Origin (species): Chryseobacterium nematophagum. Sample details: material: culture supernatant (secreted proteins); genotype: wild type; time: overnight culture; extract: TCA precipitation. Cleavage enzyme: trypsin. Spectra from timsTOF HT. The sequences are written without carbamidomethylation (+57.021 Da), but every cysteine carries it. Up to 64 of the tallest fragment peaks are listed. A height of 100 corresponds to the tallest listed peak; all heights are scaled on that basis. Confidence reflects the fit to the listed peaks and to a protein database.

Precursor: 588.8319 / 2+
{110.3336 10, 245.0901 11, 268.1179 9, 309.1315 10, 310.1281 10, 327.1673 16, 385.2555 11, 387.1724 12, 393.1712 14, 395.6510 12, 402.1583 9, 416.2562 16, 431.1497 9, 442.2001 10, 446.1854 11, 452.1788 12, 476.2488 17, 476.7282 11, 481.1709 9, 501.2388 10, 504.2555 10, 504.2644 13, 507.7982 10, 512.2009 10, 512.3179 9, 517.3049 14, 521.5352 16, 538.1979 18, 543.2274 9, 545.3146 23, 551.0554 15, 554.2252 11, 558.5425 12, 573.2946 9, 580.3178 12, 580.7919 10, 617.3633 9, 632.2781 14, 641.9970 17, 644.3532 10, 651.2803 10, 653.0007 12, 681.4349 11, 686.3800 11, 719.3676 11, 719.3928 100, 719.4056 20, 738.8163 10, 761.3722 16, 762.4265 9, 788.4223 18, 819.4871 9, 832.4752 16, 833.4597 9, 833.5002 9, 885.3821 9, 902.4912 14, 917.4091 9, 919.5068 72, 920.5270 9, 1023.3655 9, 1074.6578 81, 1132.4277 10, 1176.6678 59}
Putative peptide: SGLSISKDIEK, confident, 99%
Chemical formula: C50H89N13O19
Mass error: +8.0 ppm
Bonds covered: 6 of 10
From protein: DUF2891 domain-containing protein (D1632_09125, A0A3M7LAI5)
Position in protein: 92-102
Neutral mass: 1175.649 Da
Fragment assignments:
{110.3336 10 n/a, 245.0901 11 n/a, 268.1179 9 n/a, 309.1315 10 n/a, 310.1281 10 n/a, 327.1673 16 b4-H2O, 385.2555 11 n/a, 387.1724 12 n/a, 393.1712 14 n/a, 395.6510 12 n/a, 402.1583 9 n/a, 416.2562 16 n/a, 431.1497 9 n/a, 442.2001 10 n/a, 446.1854 11 n/a, 452.1788 12 n/a, 476.2488 17 n/a, 476.7282 11 n/a, 481.1709 9 n/a, 501.2388 10 n/a, 504.2555 10 n/a, 504.2644 13 y4, 507.7982 10 y9-H2O++, 512.2009 10 n/a, 512.3179 9 n/a, 517.3049 14 n/a, 521.5352 16 n/a, 538.1979 18 n/a, 543.2274 9 n/a, 545.3146 23 y10++, 551.0554 15 n/a, 554.2252 11 n/a, 558.5425 12 n/a, 573.2946 9 n/a, 580.3178 12 parent-NH3++, 580.7919 10 n/a, 617.3633 9 n/a, 632.2781 14 n/a, 641.9970 17 n/a, 644.3532 10 n/a, 651.2803 10 n/a, 653.0007 12 n/a, 681.4349 11 n/a, 686.3800 11 n/a, 719.3676 11 n/a, 719.3928 100 y6, 719.4056 20 n/a, 738.8163 10 n/a, 761.3722 16 n/a, 762.4265 9 n/a, 788.4223 18 b8, 819.4871 9 n/a, 832.4752 16 y7, 833.4597 9 n/a, 833.5002 9 n/a, 885.3821 9 n/a, 902.4912 14 y8-NH3, 917.4091 9 n/a, 919.5068 72 y8, 920.5270 9 n/a, 1023.3655 9 n/a, 1074.6578 81 n/a, 1132.4277 10 n/a, 1176.6678 59 n/a}